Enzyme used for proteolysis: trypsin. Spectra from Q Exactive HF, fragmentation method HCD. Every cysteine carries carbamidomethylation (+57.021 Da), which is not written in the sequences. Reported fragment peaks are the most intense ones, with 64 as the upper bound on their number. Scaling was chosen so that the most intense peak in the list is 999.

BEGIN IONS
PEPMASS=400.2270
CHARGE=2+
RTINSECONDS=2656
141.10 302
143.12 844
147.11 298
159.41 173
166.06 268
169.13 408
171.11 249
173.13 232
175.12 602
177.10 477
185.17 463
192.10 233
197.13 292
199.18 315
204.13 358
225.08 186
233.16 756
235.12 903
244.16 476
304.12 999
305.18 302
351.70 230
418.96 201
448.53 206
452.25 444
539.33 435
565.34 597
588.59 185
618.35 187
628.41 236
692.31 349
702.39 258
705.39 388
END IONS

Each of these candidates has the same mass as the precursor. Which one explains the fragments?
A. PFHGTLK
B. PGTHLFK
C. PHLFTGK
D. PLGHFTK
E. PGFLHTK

Candidate C. The b and y ions that match come to 3 for A, 3 for B, 8 for C, 3 for D and 3 for E.

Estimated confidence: very high, 99%
What each peak is: 147.11 -> y1 | 204.13 -> y2 | 305.18 -> y3 | 452.25 -> y4 | 565.34 -> y5 | 702.39 -> y6 | 351.70 -> y6^2 | 235.12 -> b2